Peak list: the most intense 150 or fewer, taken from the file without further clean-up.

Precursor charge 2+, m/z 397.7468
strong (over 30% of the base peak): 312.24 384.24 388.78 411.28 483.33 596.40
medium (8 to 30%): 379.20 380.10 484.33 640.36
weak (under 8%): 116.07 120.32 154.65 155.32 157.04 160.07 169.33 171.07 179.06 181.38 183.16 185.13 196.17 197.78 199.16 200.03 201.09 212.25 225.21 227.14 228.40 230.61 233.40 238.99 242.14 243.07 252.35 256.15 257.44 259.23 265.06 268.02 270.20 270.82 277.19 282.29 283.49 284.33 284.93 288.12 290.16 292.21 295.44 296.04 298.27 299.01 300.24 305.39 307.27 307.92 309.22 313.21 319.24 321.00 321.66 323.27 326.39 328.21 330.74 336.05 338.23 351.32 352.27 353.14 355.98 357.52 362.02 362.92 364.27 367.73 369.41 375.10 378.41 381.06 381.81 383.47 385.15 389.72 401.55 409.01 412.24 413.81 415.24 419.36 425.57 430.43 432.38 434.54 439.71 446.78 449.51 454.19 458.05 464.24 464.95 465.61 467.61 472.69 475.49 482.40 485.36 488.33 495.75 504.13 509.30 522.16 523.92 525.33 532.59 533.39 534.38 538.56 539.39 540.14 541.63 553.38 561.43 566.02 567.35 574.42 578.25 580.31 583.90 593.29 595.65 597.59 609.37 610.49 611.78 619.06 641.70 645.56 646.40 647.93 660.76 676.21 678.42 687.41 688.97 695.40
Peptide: VVLAQEK[Label:13C(6)15N(2)]
Probability correct: 0.99
Close rivals: -
Modified residues: a heavy SILAC label on K7
Error: +0.2 ppm
Cleavages seen: 4 of 6
From protein: Endothelial differentiation inhibitory protein D18 (Brd3, Q4G5Y4)
Residues: 659-665
Taxon: Mus musculus
Observed mass: 793.479 Da
Stretches of unproven order: Q5-E6
Fragment annotation:
483.33 y4
388.78 parent-18(2+)
312.24 b3
596.40 y5
484.33 y4 M+1
640.36 b6
199.16 b2
597.59 y5 M+1
412.24 y3
155.32 y1

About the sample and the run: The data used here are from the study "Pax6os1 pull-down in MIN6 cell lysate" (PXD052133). Source organism: Mus musculus. Recorded for this sample: strain: MIN6; material: cell lysate; treatment: RNA pull-down; bait: Pax6os1 (heavy) mixed with Slc16a1 3' UTR control (light). The proteins were cleaved with trypsin. Fragmentation was carried out by CID, with Orbitrap Fusion as the instrument. The fragment scans are low resolution (about ±0.5 m/z).